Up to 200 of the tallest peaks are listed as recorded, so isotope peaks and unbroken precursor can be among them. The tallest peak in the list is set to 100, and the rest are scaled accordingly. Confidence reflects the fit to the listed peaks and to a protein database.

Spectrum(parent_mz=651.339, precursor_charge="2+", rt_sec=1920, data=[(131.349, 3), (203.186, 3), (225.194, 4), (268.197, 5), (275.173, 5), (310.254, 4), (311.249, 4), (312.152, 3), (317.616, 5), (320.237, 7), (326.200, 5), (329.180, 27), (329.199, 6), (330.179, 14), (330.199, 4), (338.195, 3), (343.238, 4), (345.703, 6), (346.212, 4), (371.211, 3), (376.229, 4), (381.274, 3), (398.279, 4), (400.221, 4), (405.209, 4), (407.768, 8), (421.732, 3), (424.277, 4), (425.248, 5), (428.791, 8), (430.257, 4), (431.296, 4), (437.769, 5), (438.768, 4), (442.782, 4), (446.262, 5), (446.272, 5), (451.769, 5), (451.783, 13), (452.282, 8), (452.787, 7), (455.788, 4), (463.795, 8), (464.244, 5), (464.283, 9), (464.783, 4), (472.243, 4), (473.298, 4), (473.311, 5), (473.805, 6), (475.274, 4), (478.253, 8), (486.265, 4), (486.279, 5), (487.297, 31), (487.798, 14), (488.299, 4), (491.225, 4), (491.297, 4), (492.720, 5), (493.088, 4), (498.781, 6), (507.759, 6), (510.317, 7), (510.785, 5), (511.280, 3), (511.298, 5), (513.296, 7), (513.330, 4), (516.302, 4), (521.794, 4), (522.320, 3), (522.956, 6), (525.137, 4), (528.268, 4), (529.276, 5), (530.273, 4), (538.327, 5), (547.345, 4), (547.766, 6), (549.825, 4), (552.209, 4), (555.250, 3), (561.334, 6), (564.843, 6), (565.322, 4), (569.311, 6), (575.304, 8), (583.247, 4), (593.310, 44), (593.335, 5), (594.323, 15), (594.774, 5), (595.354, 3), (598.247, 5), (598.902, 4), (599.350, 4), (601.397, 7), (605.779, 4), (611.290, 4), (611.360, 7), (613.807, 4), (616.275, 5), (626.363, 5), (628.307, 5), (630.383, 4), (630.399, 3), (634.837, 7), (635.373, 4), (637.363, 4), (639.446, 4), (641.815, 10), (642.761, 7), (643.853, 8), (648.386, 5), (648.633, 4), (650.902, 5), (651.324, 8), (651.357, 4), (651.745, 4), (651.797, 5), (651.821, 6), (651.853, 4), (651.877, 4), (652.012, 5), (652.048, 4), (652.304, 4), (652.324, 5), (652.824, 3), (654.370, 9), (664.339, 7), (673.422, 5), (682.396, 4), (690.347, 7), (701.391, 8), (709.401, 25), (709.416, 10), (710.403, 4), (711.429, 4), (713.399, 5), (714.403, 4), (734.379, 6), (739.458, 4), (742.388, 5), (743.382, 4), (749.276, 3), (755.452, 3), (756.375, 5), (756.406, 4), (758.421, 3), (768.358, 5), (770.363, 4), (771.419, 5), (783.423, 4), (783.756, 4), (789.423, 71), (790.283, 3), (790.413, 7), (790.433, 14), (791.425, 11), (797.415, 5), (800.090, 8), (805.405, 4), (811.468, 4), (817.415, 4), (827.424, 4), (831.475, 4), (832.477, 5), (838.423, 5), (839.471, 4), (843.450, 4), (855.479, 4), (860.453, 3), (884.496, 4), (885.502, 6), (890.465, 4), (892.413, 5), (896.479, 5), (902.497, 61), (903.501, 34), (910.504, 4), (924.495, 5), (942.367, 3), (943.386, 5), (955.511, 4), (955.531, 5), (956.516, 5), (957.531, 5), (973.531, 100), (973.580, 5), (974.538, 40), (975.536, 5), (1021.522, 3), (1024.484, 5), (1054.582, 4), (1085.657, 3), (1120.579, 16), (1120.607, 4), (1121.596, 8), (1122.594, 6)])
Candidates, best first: {"YKATEPVIAFY": "99%"}
Calculated mass: 1300.6703 Da
Intensity explained: 37%
Bond coverage: 7 of 10
Protein match: Adenylate kinase isoenzyme 1 (AK1, P00568)
Location: 154-164
Measured neutral mass: 1300.663 Da
Fragment matches: b(8)²⁺ (451.77); b(4) (464.24); b(9)-H2O²⁺ (478.25); b(5)-H2O (575.30); b(5) (593.31); b(5)+i (594.32); b(6) (690.35); y(6) (709.40); y(6)+i (710.40); b(7)-H2O (771.42); b(7) (789.42); b(7)+i (790.41); b(7)+i (790.43); b(7)+2i (791.43); y(7) (838.42); b(8)-H2O (884.50); b(8)-NH3 (885.50); b(8) (902.50); b(8)+i (903.50); b(9)-H2O (955.53); b(9)-NH3 (956.52); b(9)-NH3+i (957.53); b(9) (973.53); b(9)+i (974.54); b(9)+2i (975.54); b(10) (1120.58); b(10)+i (1121.60); b(10)+2i (1122.59)

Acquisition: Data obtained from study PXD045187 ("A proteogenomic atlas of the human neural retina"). Sampled organism(s): Homo sapiens. Conditions of this sample: material: neural retina; clinical group: healthy (no visual impairment). Proteins were proteolysed with chymotrypsin. MS/MS acquired on timsTOF Pro 2.